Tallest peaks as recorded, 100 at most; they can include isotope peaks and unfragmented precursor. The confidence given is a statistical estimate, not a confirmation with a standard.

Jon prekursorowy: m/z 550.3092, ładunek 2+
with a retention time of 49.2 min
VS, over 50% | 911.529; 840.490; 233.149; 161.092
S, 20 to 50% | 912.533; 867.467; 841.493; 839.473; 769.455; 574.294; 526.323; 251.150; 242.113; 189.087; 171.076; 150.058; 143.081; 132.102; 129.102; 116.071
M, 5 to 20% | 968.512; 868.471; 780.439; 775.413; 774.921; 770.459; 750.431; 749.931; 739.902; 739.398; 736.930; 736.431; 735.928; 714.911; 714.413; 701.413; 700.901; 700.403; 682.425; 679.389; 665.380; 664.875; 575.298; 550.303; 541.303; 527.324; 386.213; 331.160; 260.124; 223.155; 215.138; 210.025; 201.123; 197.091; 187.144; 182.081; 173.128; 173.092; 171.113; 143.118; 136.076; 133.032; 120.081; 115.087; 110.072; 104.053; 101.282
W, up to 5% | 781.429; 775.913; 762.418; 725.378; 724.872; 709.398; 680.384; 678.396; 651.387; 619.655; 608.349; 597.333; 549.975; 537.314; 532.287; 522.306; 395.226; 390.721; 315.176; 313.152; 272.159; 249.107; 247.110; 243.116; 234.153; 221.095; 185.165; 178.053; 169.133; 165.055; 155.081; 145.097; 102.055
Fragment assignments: 132.102 (y1); 233.149 (y2); 526.323 (y5); 682.425 (y6); 769.455 (y7); 840.490 (y8); 911.529 (y9); 189.087 (b2); 260.124 (b3); 331.160 (b4); 574.294 (b6); 867.467 (b9); 968.512 (b10); 215.138 (y2-H2O); 171.076 (b2-H2O); 242.113 (b3-H2O); 313.152 (b4-H2O); 161.092 (a2); 839.473 (a9); 541.303 (parent-H2O++); 115.087 (int. AA-CO); 143.081 (int. AA); 145.097 (int. TA-CO); 155.081 (int. TA-H2O); 173.092 (int. TA); 173.128 (int. VT-CO); 201.123 (int. VT); 315.176 (int. ASR); 386.213 (int. AASR); 395.226 (int. PPVT); 234.153 (y2 13C); 243.116 (b3-H2O 13C); 527.324 (y5 13C); 575.298 (b6 13C); 770.459 (y7 13C); 841.493 (y8 13C); 868.471 (b9 13C); 912.533 (y9 13C)
Top candidate: STAASRPPVTL (confidence 99%)
Molecular formula: C47H82N14O16
Cleavages seen: 7 of 10
Observed mass: 1098.604 Da
Cleavage: one end was not made by the enzyme
Stretches of unproven order: S1-T2, P7-V9

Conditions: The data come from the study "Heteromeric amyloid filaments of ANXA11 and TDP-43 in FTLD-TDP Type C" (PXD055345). The origin of the sample is Homo sapiens. Recorded for this sample: material: prefrontal cortex, sarkosyl-insoluble filament extract; clinical group: FTLD-TDP type C; extract: sarkosyl-insoluble, chymotrypsin digest; fraction: 2. Peptides were generated by digestion with chymotrypsin. Acquisition details: instrument Q Exactive Plus, fragmentation HCD.